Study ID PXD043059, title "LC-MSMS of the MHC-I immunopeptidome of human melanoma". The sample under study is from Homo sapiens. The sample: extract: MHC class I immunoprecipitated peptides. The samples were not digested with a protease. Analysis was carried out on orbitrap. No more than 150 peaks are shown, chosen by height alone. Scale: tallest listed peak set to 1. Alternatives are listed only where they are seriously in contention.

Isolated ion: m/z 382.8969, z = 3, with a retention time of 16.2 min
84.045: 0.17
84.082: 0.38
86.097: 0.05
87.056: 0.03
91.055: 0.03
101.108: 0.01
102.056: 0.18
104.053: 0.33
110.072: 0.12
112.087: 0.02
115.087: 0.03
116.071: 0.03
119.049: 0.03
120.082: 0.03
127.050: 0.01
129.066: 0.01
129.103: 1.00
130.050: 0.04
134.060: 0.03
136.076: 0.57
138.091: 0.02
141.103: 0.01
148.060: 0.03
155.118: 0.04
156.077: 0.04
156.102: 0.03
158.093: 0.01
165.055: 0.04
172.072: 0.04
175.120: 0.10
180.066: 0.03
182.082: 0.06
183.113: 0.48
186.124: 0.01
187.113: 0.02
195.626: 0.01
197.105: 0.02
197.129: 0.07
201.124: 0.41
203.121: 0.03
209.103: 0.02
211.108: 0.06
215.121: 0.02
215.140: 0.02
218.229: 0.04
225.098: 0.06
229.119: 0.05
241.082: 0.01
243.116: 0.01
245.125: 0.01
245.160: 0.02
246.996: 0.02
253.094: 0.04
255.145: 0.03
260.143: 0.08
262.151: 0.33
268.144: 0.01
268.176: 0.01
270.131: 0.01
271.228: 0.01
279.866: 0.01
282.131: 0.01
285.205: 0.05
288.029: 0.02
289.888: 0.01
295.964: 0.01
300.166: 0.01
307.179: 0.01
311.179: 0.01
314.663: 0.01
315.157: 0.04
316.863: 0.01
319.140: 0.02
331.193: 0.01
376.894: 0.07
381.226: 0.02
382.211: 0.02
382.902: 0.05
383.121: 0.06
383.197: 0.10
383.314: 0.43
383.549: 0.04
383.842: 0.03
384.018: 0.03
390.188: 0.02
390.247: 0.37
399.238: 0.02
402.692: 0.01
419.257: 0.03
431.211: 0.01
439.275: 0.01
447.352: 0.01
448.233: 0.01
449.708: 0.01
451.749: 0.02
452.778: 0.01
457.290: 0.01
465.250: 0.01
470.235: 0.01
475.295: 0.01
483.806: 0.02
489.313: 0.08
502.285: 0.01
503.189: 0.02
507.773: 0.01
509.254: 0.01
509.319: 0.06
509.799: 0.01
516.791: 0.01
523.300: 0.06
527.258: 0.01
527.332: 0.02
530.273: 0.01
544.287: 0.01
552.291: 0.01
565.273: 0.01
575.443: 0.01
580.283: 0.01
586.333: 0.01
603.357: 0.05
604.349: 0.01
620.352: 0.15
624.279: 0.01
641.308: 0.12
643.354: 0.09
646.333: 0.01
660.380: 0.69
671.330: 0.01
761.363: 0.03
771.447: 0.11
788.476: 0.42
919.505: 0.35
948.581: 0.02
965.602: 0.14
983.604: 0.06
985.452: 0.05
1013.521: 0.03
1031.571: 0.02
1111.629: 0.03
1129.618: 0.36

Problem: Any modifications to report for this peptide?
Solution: None.

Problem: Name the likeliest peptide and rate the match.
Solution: EIRKPGRKY (near certain)

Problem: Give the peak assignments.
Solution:
* 182.082 = y(1)
* 523.300 = y(4)
* 262.151 = y(4)++
* 620.352 = y(5)
* 452.778 = y(7)++
* 509.319 = y(8)++
* 399.238 = b(3)
* 527.332 = b(4)
* 419.257 = b(7)++
* 965.602 = b(8)
* 381.226 = b(3)-H2O
* 948.581 = b(8)-NH3
* 102.056 = a(1)
* 215.140 = a(2)
* 376.894 = precursor-H2O+++
* 84.045 = immonium E-H2O
* 84.082 = immonium K-NH3
* 86.097 = immonium L/I
* 101.108 = immonium K
* 112.087 = immonium R-NH3
* 136.076 = immonium Y
Another precursor seems to contribute: EVMKGNVKSR, charge 3, m/z 383.21; its peaks: y(1) 175.120, b(2) 229.119, y(3) 390.247, y(4) 489.313, y(5) 603.357, y(6) 660.380, y(7) 788.476